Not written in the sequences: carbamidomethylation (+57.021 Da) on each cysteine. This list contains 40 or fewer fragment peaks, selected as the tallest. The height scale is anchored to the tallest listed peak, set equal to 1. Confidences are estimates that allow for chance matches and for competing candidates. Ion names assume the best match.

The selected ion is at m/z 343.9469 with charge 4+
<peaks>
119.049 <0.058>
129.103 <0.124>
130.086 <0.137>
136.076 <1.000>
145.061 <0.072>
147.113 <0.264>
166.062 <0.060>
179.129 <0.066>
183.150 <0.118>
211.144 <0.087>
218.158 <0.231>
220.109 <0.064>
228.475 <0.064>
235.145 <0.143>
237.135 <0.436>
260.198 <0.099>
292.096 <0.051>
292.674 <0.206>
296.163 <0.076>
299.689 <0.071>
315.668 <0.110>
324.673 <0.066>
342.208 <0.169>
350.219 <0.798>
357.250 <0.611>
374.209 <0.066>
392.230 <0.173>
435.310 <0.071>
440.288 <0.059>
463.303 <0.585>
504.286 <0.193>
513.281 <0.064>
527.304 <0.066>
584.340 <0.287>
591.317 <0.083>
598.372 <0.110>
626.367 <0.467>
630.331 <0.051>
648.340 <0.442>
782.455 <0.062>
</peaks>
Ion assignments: y1 at 147.113; y2 at 260.198; y3 at 357.250; y3++ at 179.129; y4 at 504.286; y5 at 591.317; y5++ at 296.163; y6 at 648.340; y6++ at 324.673; y7++ at 374.209; b2 at 237.135; b3 at 350.219; b4 at 463.303; b5 at 626.367; b7 at 782.455; y1-H2O at 129.103; y1-NH3 at 130.086; y4-CH4SO at 440.288; y6-CH4SO at 584.340; y6-H2O at 630.331; y6-CH4SO++ at 292.674; y6-H2O++ at 315.668; y7-CH4SO++ at 342.208; a4 at 435.310; a5 at 598.372; int. GS at 145.061; int. PL-CO at 183.150; int. PL at 211.144; int. GSM[+15.9949] at 292.096; Y immonium at 136.076
Putative peptide: VHILYVGSM[+15.9949]PLK
Probability: 99%
PTMs: oxidation on M9 | Calculated mass: 1371.7584 Da | Precursor mass error: +0.0 ppm | Share of listed intensity explained: 88% | Source protein: Exosome complex component CSL4 (EXOSC1, Q9Y3B2)

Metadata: The sample comes from Homo sapiens. The peptides come from proteins digested with trypsin. Fragmentation = HCD.